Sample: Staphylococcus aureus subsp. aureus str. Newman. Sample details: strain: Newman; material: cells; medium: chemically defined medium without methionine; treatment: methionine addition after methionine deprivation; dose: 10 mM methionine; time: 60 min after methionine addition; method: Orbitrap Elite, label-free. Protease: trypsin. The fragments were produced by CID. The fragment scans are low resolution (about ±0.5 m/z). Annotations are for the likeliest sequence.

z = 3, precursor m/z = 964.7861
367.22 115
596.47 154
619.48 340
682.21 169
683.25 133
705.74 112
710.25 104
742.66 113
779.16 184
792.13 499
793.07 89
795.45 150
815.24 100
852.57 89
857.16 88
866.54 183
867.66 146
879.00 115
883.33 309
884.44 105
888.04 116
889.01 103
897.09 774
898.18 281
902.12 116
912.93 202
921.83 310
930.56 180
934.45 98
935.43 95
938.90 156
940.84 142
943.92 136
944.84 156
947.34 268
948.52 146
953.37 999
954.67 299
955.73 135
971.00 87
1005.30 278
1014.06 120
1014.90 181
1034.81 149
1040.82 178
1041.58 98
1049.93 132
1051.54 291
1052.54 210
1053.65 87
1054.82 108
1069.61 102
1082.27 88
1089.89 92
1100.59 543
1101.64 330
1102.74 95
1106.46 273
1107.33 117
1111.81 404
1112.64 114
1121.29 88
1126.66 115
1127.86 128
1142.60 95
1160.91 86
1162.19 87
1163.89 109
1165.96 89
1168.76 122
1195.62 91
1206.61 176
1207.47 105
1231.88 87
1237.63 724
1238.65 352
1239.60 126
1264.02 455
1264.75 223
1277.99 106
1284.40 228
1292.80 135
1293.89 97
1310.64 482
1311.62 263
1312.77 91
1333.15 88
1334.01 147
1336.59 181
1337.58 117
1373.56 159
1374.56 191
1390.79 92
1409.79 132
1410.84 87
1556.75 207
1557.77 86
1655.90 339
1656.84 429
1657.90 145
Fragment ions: 367.22 = y3; 682.21 = y6; 795.45 = y7; 866.54 = y8; 953.37 = y9; 1100.59 = y10; 1237.63 = y11; 619.48 = y11^2; 742.66 = y13^2; 792.13 = y14^2; 921.83 = y17^2; 1051.54 = b9; 1195.62 = b11; 1310.64 = b12; 1556.75 = b14; 779.16 = b14^2; 1655.90 = b15; 897.09 = b16^2; 1014.06 = b18^2; 1264.02 = b23^2; 1052.54 = b9 isotope; 1101.64 = y10 isotope; 1238.65 = y11 isotope; 1311.62 = b12 isotope; 1557.77 = b14 isotope; 1656.84 = b15 isotope
First choice: GFGFIEREDGSDVFVHFSAIAEDGYK [99%]
PTMs: none; Elemental formula: C132H186N32O42; Matched intensity: 46%; Bond coverage: 12 of 25; Protein's organism: Staphylococcus aureus; Measured neutral mass: 2891.336 Da; Stretches of unproven order: G1-D9, G10-S11, A21-D23, G24-K26